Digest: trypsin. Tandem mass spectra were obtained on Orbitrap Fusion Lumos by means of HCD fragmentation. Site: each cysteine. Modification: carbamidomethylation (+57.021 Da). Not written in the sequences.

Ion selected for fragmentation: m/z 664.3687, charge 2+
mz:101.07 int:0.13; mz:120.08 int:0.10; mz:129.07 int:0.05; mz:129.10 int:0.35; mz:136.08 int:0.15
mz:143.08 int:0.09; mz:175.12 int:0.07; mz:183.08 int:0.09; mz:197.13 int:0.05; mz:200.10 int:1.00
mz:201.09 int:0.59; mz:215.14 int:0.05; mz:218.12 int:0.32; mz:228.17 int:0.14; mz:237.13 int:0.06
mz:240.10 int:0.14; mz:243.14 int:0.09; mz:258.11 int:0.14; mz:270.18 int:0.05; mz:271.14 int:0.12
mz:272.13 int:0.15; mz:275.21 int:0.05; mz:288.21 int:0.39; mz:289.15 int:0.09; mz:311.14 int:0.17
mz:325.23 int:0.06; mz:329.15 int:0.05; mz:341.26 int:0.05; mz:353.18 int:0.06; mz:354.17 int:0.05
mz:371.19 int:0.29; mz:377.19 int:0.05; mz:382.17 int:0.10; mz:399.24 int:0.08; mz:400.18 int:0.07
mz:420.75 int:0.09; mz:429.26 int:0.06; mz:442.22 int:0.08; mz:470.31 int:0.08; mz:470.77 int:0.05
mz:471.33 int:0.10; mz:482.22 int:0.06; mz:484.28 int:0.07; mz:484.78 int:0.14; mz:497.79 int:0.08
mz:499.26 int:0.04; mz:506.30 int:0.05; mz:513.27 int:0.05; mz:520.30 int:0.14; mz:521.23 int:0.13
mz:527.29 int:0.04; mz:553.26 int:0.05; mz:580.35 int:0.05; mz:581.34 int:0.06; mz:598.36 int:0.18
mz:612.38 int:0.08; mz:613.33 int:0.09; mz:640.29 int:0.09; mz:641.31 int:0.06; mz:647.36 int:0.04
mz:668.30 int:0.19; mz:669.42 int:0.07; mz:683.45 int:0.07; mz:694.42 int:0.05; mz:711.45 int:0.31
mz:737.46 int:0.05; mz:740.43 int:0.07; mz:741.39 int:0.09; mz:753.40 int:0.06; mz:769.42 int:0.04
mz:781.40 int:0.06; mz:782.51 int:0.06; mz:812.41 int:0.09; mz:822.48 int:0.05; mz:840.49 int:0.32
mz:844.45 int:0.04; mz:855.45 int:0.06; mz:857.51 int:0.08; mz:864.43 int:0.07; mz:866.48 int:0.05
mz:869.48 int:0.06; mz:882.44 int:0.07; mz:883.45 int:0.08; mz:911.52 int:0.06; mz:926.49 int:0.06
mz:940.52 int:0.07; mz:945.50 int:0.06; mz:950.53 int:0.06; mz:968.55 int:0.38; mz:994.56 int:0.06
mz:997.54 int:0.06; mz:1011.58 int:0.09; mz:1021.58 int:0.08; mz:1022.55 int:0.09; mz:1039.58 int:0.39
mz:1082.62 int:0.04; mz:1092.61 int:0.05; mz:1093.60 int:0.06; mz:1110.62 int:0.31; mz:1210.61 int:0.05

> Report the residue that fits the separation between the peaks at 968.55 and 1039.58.
They sit 71.03 apart, and that matches alanine (A) (residue mass 71.04).

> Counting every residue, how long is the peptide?
The peptide is 12 residues long.

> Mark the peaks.
101.07	imm Q
200.10	y2-H2O
201.09	y2-NH3
218.12	y2
228.17	b2
271.14	y3-H2O
272.13	y3-NH3
289.15	y3
311.14	EQA-H2O internal
329.15	EQA internal
341.26	b3
371.19	LEQ internal
400.18	EQAA internal
420.75	b7++
470.31	b4
484.28	LEQI internal
484.78	b8++
520.30	b9++
580.35	b5-H2O
581.34	b5-NH3
598.36	b5
683.45	a6
694.42	b6-NH3
711.45	b6
822.48	b7-H2O
840.49	b7
950.53	b8-H2O
968.55	b8
1021.58	b9-H2O
1039.58	b9
1082.62	a10
1092.61	b10-H2O
1093.60	b10-NH3
1110.62	b10

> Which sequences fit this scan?
1) VKLEQIEQAAQA - firm

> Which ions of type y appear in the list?
y2 and y3.

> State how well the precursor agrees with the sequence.
Compared with the calculated m/z (664.3644), the error amounts to +6.4 ppm.

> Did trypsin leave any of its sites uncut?
The sequence shows 1: after K2.